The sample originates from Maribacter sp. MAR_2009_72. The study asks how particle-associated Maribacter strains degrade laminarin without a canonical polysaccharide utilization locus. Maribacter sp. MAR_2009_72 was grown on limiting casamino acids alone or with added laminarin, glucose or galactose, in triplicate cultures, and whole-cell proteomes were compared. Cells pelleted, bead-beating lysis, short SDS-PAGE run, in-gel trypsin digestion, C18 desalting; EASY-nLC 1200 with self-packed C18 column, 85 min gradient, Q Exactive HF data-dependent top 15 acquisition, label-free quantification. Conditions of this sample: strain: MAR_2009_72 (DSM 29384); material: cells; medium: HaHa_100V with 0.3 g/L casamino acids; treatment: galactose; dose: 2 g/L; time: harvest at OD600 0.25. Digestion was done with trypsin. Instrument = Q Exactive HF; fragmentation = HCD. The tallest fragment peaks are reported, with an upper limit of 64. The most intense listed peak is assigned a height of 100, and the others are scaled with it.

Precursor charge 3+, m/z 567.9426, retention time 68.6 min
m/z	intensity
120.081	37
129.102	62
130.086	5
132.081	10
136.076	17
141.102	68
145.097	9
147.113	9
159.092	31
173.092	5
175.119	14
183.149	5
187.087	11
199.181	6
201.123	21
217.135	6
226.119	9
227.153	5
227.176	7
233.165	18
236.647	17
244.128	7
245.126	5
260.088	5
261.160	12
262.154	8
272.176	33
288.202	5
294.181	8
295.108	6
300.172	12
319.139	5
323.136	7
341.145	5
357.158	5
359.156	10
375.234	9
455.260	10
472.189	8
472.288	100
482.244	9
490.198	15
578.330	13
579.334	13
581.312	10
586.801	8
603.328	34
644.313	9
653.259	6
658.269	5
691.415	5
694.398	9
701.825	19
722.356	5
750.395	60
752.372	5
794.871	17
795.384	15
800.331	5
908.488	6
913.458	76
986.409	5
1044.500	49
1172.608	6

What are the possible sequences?
IWDDKMYFMPLSR (almost certain)

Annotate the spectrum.
| m/z | ion |
|---|---|
| 120.081 | Imm-F |
| 136.076 | Imm-Y |
| 159.092 | Imm-W |
| 175.119 | y1 |
| 201.123 | internal LS |
| 236.647 | y4++ |
| 244.128 | internal DK |
| 245.126 | y2-NH3 |
| 262.154 | y2 |
| 272.176 | a2 |
| 295.108 | internal MY |
| 300.172 | b2 |
| 359.156 | internal DDK |
| 375.234 | y3 |
| 455.260 | y4-NH3 |
| 472.288 | y4 |
| 490.198 | internal DDKM |
| 586.801 | y9++ |
| 603.328 | y5 |
| 644.313 | y10++ |
| 701.825 | y11++ |
| 750.395 | y6 |
| 794.871 | y12++ |
| 913.458 | y7 |
| 1044.500 | y8 |
| 1172.608 | y9 |

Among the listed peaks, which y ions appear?
y1, y2, y3, y4, y5, y6, y7, y8, y9, y10, y11 and y12.

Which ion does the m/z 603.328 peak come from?
The signal at m/z 603.328 corresponds to y5, namely the last 5 residues (MPLSR), charge 1+.

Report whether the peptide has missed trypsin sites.
1: after K5.

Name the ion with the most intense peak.
At m/z 472.288 the ion is y4, which denotes the last 4 residues (PLSR), charge 1+.